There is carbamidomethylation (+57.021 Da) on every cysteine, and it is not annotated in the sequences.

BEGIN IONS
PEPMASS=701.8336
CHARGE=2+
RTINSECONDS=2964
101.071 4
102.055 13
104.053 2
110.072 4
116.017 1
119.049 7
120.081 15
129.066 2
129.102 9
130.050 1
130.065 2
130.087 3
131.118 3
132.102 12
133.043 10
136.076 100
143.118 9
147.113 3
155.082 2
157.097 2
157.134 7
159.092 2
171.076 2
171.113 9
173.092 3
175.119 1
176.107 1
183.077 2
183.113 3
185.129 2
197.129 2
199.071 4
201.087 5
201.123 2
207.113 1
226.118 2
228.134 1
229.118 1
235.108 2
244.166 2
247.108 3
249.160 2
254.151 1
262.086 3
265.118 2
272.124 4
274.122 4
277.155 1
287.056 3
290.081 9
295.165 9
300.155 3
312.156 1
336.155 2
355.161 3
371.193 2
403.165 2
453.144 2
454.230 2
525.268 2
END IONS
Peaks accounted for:
  102.055 imm(E)
  132.102 y1
  133.043 imm(C(cam))
  136.076 imm(Y)
  143.118 a2
  155.082 int AT-H2O
  171.113 b2
  173.092 int AT
  183.077 int AE-H2O
  201.087 int AE
  207.113 int AY-CO
  235.108 int AY
  262.086 int CE-CO
  272.124 int AEA
  274.122 int LC
  277.155 y2-H2O
  290.081 int CE
  295.165 y2
  300.155 b3
  336.155 int TAY
  371.193 b4
  403.165 int LCE
  453.144 int CEY
  454.230 b5-H2O
  525.268 b6-H2O
Shortlist: {"VAEATAYLCEYL": "good"}
Mods: only the fixed ones
Theoretical neutral mass: 1401.6486 Da
Precursor mass error: +2.9 ppm
Intensity explained: 66%
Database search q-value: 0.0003
Protein match: Pyrimidine/purine nucleoside phosphorylase (ppnP, A0A289GIA0)
Position in protein: 97-108
Species: Vibrio anguillarum

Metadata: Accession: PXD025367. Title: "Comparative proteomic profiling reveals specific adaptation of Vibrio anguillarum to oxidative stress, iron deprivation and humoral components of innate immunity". The sample under study is from Vibrio anguillarum. The peptides result from digestion with trypsin. For these measurements the instrument was Q Exactive and fragmentation was done by HCD.